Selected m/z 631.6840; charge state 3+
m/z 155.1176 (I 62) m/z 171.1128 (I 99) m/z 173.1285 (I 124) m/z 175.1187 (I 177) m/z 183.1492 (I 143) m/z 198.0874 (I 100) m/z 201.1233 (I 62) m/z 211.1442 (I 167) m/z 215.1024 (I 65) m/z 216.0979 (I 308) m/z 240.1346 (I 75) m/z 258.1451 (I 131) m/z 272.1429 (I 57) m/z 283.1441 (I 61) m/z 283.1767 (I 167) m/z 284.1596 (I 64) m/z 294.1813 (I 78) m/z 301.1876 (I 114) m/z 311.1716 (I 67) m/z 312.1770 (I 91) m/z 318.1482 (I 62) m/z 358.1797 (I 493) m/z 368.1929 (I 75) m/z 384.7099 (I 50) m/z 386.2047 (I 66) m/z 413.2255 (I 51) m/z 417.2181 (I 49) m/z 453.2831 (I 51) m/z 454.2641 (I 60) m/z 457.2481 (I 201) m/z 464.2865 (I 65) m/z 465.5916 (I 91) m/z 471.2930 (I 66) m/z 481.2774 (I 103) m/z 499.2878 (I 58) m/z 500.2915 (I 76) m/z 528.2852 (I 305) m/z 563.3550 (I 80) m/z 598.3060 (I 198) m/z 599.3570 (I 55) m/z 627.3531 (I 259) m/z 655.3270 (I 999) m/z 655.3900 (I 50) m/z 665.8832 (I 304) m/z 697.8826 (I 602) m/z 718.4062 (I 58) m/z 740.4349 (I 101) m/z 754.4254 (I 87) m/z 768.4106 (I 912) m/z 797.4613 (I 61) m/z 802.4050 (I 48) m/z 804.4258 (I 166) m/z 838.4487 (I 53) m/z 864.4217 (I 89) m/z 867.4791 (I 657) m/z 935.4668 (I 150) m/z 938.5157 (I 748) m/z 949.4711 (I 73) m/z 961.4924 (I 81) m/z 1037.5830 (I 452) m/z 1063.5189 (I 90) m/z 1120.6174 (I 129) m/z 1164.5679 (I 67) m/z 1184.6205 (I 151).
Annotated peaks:
  655.3270 y6
  768.4106 y7
  938.5157 y9
  867.4791 y8
  697.8826 y13^2+
  358.1797 internal PLM[+15.9949]
  1037.5830 y10
  216.0979 b3
  528.2852 internal PLM[+15.9949]VA
  665.8832 y13-CH4SO^2+
  627.3531 internal PLM[+15.9949]VAV
  457.2481 internal PLM[+15.9949]V
  598.3060 y5
  175.1187 y1
  211.1442 internal LP
  1184.6205 y11
  183.1492 internal LP-CO
  258.1451 internal GSL
  1120.6174 y11-CH4SO
  173.1285 internal SL-CO
  481.2774 b6-H2O
  198.0874 b3-H2O
  171.1128 internal LG
  312.1770 y2
  754.4254 y14^2+
  368.1929 b5-H2O
  240.1346 internal GSL-H2O
  311.1716 b4-H2O
  386.2047 b5
  471.2930 a6
  201.1233 internal SL
  318.1482 internal M[+15.9949]VA
  499.2878 b6
  838.4487 b9-H2O
  413.2255 y3
  384.7099 y7^2+
  417.2181 internal M[+15.9949]VAV
Sequences that fit:
  AGSLGLPLM[+15.9949]VAVIGGQTHR	0.99
Modified residues: oxidation on M9
Molecular formula: C82H141N25O24S
Theoretical neutral mass: 1892.0302 Da
Precursor mass error: -0.0 ppm
Intensity explained: 80%
Backbone bonds with an ion: 13 of 18
Source protein: Luciferase family protein (Fjoh_3319, A5FEN1)
Species: Flavobacterium johnsoniae
Measured neutral mass: 1892.030 Da
Stretches of unproven order: A1-S3, L4-G5, P7-L8, G15-Q16

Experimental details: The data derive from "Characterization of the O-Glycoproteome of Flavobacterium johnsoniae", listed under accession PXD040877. In terms of species, the sample is from Flavobacterium johnsoniae UW101. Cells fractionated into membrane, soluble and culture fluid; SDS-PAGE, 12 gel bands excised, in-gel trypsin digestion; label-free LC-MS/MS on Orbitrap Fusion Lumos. Sample conditions: strain: UW101; extract: SDS-PAGE gel bands, trypsin digest. Protein cleavage by trypsin. Which instrument? Orbitrap Fusion Lumos.